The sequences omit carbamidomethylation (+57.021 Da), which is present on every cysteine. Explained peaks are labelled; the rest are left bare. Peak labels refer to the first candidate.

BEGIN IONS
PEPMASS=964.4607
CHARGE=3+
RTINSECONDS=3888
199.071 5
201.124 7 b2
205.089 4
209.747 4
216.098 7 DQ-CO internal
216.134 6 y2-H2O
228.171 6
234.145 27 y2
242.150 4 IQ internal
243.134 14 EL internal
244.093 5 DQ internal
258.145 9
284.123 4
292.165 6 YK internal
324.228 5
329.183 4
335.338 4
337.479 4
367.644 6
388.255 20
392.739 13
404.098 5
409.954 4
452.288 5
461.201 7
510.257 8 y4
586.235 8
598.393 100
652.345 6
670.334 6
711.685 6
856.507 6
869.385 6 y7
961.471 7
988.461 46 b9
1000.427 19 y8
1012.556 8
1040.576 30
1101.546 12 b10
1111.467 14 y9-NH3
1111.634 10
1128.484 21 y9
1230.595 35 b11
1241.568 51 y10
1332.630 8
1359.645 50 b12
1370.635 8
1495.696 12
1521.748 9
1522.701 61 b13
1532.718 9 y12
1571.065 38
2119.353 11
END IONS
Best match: SIRDQTASELEEYKIQMEETFESK
Match confidence: almost certain, 99%
Monoisotopic mass: 2890.3542 Da
Explained intensity: 51%
From protein: LTD domain-containing protein (A0A5K4FFR4)
Location: 266-289
Organism: Schistosoma mansoni
Precursor neutral mass: 2890.360 Da
Order not shown by the fragments: S1-I2, R3-E9, E18-T20, F21-E22, S23-K24

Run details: The sample material stems from Schistosoma mansoni. Sample details: material: esophageal fragment; time: adult, 45 days after mouse infection. The proteins underwent trypsin digestion.